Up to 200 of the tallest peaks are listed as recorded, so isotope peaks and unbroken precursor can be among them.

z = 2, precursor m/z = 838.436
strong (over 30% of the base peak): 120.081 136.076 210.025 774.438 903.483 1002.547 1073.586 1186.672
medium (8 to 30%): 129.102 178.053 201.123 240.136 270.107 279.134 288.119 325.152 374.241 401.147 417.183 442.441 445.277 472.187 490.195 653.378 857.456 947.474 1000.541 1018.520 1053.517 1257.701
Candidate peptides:
* ESAMALAVESLEANLK (confidence 0.99)
PTMs: none | Calculated monoisotopic mass: 1674.8498 Da | Share of listed intensity explained: 61% | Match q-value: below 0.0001 | From protein: Cysteine synthase 1 (cysl-1, Q93244)
Peak annotations: 374.241 y3, 445.277 y4, 774.438 y7, 903.483 y8, 1002.547 y9, 1073.586 y10, 1186.672 y11, 1257.701 y12, 288.119 b3, 490.195 b5, 129.102 y1-H2O, 270.107 b3-H2O, 401.147 b4-H2O, 472.187 b5-H2O, 201.123 SL internal

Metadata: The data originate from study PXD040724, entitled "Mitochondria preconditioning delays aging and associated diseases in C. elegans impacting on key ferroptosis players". Source organism: Caenorhabditis elegans. Sample details: material: whole worms; extract: tryptic digest of worm lysate. The digesting enzyme was trypsin. For these measurements the instrument was Q Exactive.